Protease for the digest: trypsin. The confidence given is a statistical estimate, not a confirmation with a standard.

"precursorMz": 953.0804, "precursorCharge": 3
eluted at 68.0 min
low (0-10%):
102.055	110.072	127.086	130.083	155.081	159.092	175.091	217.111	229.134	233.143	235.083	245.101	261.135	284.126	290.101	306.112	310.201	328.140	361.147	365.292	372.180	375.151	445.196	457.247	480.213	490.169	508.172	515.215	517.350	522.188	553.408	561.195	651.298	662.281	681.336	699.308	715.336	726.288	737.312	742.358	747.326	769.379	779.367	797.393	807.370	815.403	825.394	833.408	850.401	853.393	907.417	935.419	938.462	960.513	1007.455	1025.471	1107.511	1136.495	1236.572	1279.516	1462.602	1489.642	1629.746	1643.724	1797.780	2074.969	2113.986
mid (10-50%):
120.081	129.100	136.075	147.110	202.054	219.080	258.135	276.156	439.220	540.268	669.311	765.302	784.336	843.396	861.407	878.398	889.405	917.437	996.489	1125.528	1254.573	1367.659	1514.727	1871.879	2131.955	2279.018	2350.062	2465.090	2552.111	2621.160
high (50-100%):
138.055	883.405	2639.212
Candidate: AM[Oxidation]SSDAFGSDDKDFLEEIVDETYEK [near certain]
Modified residues: oxidation on M2 | Mass error: +0.8 ppm | Share of listed intensity explained: 52% | Observed mass: 2856.219 Da | Stretches of unproven order: A1-M2, G8-K12
Marked peaks:
imm. E 102.06
imm. F 120.08
imm. Y 136.08
y1 147.11
b2-CH4SO 155.08
b2 219.08
y2 276.16
int SSD 290.10
b3 306.11
int LEE 372.18
y3 439.22
int VDET 445.20
b5 508.17
y4 540.27
b6-H2O 561.20
y5-H2O 651.30
b7-CH4SO 662.28
y5 669.31
y6 784.34
y7 883.41
y8 996.49
y9-H2O 1107.51
y9 1125.53
y10-H2O 1236.57
y10 1254.57
b13-CH4SO 1279.52
y11 1367.66
y12 1514.73
y13 1629.75
y18 2131.96
y19 2279.02
y20 2350.06
y21 2465.09
y22 2552.11
y23-H2O 2621.16